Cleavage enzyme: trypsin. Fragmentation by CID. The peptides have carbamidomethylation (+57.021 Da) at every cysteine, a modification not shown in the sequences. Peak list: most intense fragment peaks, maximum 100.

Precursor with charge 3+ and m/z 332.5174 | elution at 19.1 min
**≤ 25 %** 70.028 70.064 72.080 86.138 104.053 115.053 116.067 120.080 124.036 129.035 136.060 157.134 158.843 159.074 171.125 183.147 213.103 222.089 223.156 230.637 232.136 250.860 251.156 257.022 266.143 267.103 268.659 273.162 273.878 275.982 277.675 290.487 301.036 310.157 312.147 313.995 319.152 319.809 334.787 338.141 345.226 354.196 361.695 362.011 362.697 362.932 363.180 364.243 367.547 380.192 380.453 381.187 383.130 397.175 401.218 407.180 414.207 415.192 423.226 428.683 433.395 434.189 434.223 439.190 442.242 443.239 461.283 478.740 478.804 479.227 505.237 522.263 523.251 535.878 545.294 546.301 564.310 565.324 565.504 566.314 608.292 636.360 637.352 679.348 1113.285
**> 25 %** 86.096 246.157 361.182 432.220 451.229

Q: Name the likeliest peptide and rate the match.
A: {"LHEAIADAR": 0.95}

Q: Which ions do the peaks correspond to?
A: 246.157 y(2), 361.182 y(3), 432.220 y(4), 380.192 b(3), 451.229 b(4), 564.310 b(5), 414.207 y(4)-H2O, 415.192 y(4)-NH3, 546.301 b(5)-H2O, 223.156 a(2), 86.096 L/I immonium

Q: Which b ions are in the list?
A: b3, b4 and b5.

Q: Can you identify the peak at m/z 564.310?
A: The peak at m/z 564.310 belongs to b(5), i.e. the first 5 residues (LHEAI), charge 1+.